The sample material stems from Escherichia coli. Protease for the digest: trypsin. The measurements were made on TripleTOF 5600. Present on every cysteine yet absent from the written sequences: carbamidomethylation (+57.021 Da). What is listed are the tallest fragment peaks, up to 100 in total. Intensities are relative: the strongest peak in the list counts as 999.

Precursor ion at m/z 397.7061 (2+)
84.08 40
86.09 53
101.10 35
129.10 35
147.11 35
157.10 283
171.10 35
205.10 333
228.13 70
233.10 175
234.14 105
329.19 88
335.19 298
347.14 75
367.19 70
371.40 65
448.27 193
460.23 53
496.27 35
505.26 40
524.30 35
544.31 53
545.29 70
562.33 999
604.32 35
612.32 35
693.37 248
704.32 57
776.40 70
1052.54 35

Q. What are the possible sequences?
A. TMNITSK
Confidence: 90%

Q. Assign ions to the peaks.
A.
m/z 234.14: y2
m/z 335.19: y3
m/z 448.27: y4
m/z 562.33: y5
m/z 693.37: y6
m/z 233.10: b2
m/z 347.14: b3
m/z 460.23: b4
m/z 544.31: y5-H2O
m/z 545.29: y5-NH3
m/z 205.10: a2
m/z 329.19: internal NIT